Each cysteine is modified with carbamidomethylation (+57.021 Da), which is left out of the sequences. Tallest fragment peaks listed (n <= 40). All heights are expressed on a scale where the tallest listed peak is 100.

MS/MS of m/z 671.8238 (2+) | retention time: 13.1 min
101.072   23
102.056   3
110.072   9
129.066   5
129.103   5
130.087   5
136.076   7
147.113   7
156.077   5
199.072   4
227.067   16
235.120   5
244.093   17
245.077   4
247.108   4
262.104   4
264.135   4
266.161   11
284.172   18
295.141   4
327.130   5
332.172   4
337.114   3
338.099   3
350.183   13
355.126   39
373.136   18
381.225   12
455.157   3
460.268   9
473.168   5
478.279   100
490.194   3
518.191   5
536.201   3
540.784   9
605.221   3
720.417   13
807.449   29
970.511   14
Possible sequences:
1. EDQYSK[GG]PPHK - 0.99
Elemental formula: C58H87N17O20
Error: +1.3 ppm
Source protein: Fibronectin type III domain-containing protein 3B (FNDC3B, Q53EP0)
Protein positions: 184-193
Species: Homo sapiens
Observed mass: 1341.633 Da
Order not shown by the fragments: E1-D2
Peak assignments:
101.072   23 (immonium Q)
102.056   3 (a1)
110.072   9 (immonium H)
129.066   5 (unknown)
129.103   5 (y1-H2O)
130.087   5 (y1-NH3)
136.076   7 (immonium Y)
147.113   7 (y1)
156.077   5 (unknown)
199.072   4 (unknown)
227.067   16 (b2-H2O)
235.120   5 (int(PH))
244.093   17 (int(DQ))
245.077   4 (b2)
247.108   4 (unknown)
262.104   4 (unknown)
264.135   4 (unknown)
266.161   11 (y2-H2O)
284.172   18 (y2)
295.141   4 (unknown)
327.130   5 (unknown)
332.172   4 (int(PPH))
337.114   3 (unknown)
338.099   3 (unknown)
350.183   13 (unknown)
355.126   39 (b3-H2O)
373.136   18 (b3)
381.225   12 (y3)
455.157   3 (unknown)
460.268   9 (y4-H2O)
473.168   5 (unknown)
478.279   100 (y4)
490.194   3 (unknown)
518.191   5 (b4-H2O)
536.201   3 (b4)
540.784   9 (y8-H2O^2)
605.221   3 (b5-H2O)
720.417   13 (y5)
807.449   29 (y6)
970.511   14 (y7)

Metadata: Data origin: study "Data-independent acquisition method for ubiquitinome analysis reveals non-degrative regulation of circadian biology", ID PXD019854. Taxon: Homo sapiens. Sample conditions: strain: U2OS; material: cells; treatment: MG132 (proteasome inhibitor); dose: 10 µM; time: 4 h; medium: DMEM with 10% fetal bovine serum; extract: diGly (K-ε-GG) antibody enrichment; fraction: pool P2. Digestion enzyme: trypsin. These are HCD spectra acquired on Q Exactive.